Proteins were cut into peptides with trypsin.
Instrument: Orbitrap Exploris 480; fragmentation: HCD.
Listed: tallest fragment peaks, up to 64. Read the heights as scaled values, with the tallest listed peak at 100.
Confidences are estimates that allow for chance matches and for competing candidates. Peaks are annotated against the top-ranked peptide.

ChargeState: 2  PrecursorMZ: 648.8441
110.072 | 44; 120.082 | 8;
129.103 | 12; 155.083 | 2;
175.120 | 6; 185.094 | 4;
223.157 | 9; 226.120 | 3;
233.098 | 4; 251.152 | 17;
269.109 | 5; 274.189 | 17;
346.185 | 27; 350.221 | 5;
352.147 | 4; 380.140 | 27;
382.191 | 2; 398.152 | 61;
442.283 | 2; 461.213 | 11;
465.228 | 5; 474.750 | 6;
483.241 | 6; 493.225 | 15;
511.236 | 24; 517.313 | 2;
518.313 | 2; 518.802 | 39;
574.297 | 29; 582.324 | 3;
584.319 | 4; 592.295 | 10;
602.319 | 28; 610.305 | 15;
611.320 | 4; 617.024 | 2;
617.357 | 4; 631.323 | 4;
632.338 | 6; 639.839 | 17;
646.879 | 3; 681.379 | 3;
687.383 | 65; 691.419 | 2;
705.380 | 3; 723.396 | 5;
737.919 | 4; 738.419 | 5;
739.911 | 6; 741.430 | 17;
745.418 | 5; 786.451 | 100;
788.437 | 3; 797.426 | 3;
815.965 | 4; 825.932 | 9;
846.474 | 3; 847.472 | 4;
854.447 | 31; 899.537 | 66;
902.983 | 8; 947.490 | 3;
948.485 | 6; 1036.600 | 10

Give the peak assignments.
y1 +R 175.12
y3 +NG 346.19
y4 +D 461.21
y5 +L 574.30
y6 +I 687.38
y7 +V 786.45
y8 +L 899.54
y9 +H 1036.60
y9++ 518.80
y10++ +M 584.32
b3 +EMH 398.15
b4 +L 511.24
b5 +V 610.31
b6 +I 723.40
b3-H2O 380.14
b4-H2O 493.23
b5-H2O 592.30
b6-H2O 705.38
a2 233.10
a4 483.24
prec-H2O++ 639.84
internal HL-CO 223.16
internal HL 251.15
internal MH 269.11
internal HLV 350.22
internal MHL 382.19
immonium H 110.07

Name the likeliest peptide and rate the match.
EMHLVILDNGR
Probability: 99%

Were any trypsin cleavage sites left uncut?
It has none.

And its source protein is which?
Lactate utilization protein (C3Y92_12615, A0A4V0YQZ5, Solidesulfovibrio carbinolicus), residues 285 to 295.